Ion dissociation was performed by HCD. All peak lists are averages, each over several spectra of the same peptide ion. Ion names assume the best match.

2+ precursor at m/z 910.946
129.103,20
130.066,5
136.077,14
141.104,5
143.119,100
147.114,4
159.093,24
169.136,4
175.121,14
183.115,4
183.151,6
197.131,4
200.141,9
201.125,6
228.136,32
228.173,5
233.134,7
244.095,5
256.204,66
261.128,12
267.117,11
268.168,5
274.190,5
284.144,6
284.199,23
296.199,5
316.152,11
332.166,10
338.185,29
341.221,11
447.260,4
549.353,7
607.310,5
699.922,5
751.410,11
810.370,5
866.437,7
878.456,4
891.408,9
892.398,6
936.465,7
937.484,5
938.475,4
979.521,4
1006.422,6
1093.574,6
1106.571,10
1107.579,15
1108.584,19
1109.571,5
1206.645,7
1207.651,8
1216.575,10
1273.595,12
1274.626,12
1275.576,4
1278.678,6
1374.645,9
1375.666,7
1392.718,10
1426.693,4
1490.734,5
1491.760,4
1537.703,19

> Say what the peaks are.
- y1, 175.121
- y2, 338.185
- y6, 891.408
- y9, 1216.575
- y10, 1273.595
- y11, 1374.645
- y12, 1537.703
- b2, 284.199
- b3, 447.260
- a1, 143.119
- a2, 256.204
- DQ internal, 244.095
- GPI internal, 268.168
- immonium Y, 136.077
- y6 M+1, 892.398
- y11 M+1, 1375.666

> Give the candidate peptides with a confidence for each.
[+57.0215]-IIYTGPIDQYFDYR
Confidence in the match: 0.99

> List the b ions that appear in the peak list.
b2 and b3.

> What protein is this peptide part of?
UDP-galactopyranose mutase (glf, P37747), residues 227 to 240.

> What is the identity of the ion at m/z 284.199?
The signal at m/z 284.199 corresponds to b2, namely the first 2 residues (II), charge 1+.